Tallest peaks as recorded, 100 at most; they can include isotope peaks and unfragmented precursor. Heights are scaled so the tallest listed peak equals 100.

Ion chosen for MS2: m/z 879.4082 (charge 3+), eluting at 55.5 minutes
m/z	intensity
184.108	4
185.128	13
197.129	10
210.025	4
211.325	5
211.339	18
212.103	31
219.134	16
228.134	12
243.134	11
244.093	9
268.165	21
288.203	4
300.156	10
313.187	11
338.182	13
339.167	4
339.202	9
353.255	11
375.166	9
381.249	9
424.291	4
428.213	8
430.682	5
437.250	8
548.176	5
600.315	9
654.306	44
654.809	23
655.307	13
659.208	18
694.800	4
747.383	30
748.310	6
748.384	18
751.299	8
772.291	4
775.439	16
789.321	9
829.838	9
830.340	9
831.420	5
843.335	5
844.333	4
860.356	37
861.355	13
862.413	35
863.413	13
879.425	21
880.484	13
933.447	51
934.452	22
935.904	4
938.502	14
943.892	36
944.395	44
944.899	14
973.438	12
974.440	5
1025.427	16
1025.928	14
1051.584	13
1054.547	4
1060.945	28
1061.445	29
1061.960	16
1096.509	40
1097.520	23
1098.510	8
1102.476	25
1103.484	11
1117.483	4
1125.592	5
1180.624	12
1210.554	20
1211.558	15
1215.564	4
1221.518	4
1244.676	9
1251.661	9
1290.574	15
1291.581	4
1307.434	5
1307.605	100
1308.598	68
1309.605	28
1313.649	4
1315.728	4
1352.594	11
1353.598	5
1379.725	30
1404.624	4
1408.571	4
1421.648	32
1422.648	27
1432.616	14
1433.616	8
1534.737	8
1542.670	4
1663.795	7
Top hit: AIQDC[Carbamidomethyl]SNAIEINPNYADFYVYR
Posterior probability: 0.99
Mods: carbamidomethylation on C5
Precursor error: +0.6 ppm
Bond coverage: 17 of 21
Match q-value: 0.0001
Organism: Synechocystis sp.
Peak labels:
mz,ion
184.108,internal NP-CO
185.128,b2
212.103,internal NP
228.134,internal IN
243.134,internal IE
244.093,internal QD
313.187,b3
338.182,y2
375.166,internal PNY
428.213,b4
437.250,y3
600.315,y4
654.306,y10++
654.809,y10++ 13C
655.307,y10++ 13C2
747.383,y5
748.384,y5 13C
772.291,b7-NH3
789.321,b7
843.335,b8-NH3
844.333,b8-NH3 13C
860.356,b8
861.355,b8 13C
862.413,y6
863.413,y6 13C
933.447,y7
934.452,y7 13C
973.438,b9
974.440,b9 13C
1096.509,y8
1097.520,y8 13C
1102.476,b10
1103.484,b10 13C
1210.554,y9
1211.558,y9 13C
1215.564,b11
1290.574,y10-NH3
1291.581,y10-NH3 13C
1307.605,y10
1308.598,y10 13C
1309.605,y10 13C2
1404.624,y11-NH3
1421.648,y11
1422.648,y11 13C
1534.737,y12

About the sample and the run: organism=Synechocystis sp. PCC 6803 substr. GT-I. Experimental condition: strain: PCC 6803 substrain GT-I; material: cells; medium: BG-11; setting: turbidostat photobioreactor, artificial day-night light regime, 7% CO2. The enzyme used for digestion was trypsin. The measurements used Q Exactive HF as the mass spectrometer and HCD for fragmentation.